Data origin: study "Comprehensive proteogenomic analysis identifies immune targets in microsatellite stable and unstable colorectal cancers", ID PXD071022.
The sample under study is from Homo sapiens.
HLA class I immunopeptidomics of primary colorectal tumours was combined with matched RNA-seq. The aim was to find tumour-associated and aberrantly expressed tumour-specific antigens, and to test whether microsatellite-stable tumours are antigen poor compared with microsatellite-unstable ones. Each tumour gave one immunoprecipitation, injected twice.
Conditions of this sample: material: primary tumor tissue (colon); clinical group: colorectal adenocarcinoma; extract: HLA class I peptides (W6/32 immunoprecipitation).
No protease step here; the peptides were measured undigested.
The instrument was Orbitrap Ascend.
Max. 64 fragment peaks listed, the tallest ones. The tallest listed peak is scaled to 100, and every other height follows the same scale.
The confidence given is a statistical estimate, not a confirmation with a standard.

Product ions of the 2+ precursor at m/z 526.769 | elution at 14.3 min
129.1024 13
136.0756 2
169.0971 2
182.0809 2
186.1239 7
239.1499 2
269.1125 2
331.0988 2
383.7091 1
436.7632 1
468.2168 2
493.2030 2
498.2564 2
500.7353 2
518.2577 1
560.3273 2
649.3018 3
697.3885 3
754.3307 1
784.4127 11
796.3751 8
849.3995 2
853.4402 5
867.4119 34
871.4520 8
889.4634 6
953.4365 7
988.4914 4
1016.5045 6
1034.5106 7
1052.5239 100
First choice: GKAFRHSSY (firm)
Elemental formula: C47H69N15O13; Calculated monoisotopic mass: 1051.5199 Da; Intensity explained: 80%; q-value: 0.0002; Measured neutral mass: 1051.523 Da; Residues the ladder does not order: none
Matched peaks: precursor = 1052.5239, y7 = 867.4119, b7 = 784.4127, y6 = 796.3751, b8 = 871.4520, b2 = 186.1239, b8-H2O = 853.4402, y5 = 649.3018, b6 = 697.3885, y7-H2O = 849.3995, Imm-Y = 136.0756, y1 = 182.0809, y2 = 269.1125, y8²⁺ = 498.2564, y4 = 493.2030, b5 = 560.3273, b2-NH3 = 169.0971, b3-H2O = 239.1499, b7-H2O²⁺ = 383.7091, precursor-NH3²⁺ = 518.2577